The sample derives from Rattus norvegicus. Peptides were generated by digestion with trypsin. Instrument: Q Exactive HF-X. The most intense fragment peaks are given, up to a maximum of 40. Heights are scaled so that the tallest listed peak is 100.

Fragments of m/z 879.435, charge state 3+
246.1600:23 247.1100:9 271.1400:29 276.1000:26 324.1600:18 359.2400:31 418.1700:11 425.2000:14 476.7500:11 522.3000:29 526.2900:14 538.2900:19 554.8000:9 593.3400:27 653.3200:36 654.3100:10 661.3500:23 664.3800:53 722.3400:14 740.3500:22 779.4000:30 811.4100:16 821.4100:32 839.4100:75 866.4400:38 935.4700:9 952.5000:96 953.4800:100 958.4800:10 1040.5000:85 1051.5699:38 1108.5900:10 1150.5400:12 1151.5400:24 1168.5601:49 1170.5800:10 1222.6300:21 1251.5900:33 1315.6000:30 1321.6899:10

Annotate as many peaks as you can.
y2 +AR 246.1600, y3 +L 359.2400, y4 +Y 522.3000, y5 +A 593.3400, y6 +A 664.3800, y7 +D 779.4000, y8 +S 866.4400, y9 +S 953.4800, y10 +S 1040.5000, y11 +Q 1168.5601, y12 +M(+15.99) 1315.6000, b3 +PPE 324.1600, b4 +T 425.2000, b5 +I 538.2900, b6 +D 653.3200, b7 +S 740.3500, b8 +V 839.4100, b9 +I 952.5000, b10 +V 1051.5699, b11 +G 1108.5900, b12 +N 1222.6300, b13 +V 1321.6899, y9-H2O 935.4700, y11-H2O 1150.5400, y11-NH3 1151.5400, y12-CH4SO 1251.5900, b7-H2O 722.3400, b8-H2O 821.4100, int. VM(+15.99) 247.1100, int. VGN 271.1400, int. M(+15.99)Q 276.1000

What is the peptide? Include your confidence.
PPETIDSVIVGNVM(+15.99)QSSSDAAYLAR
Conf.: secure

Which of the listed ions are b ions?
b3, b4, b5, b6, b7, b8, b9, b10, b11, b12 and b13.

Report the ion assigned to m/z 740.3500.
Ion b7 is the peak at m/z 740.3500: the first 7 residues (PPETIDS), charge 1+.